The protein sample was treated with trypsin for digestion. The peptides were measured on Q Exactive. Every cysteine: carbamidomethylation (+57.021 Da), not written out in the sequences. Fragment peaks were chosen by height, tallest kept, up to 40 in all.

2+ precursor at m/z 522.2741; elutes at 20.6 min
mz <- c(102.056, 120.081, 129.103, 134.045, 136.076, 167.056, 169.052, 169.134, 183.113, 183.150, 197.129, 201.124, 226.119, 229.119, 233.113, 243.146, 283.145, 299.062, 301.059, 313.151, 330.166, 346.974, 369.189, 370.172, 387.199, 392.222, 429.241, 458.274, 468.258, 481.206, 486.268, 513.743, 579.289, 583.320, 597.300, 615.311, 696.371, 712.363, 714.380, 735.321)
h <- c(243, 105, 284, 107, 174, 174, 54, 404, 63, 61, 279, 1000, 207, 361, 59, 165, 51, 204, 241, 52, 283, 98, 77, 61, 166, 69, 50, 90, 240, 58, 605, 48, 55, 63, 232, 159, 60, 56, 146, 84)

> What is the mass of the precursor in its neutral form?
Result 1042.534 Da; calc: (m/z − 1.00728) × 2.

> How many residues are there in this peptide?
Residue count: 10.

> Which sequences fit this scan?
VEGSNKVPVD, secure

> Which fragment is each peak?
- imm E, 102.056
- y1, 134.045
- a2, 201.124
- b2, 229.119
- y2, 233.113
- y3, 330.166
- int. GSNK, 387.199
- b6-H2O, 597.300
- b6, 615.311
- b7-H2O, 696.371
- b7, 714.380

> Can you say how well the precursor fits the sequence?
With a calculated m/z of 522.2720, the error comes to +4.0 ppm.

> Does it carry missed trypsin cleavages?
Yes, 1; the enzyme did not cut after K6.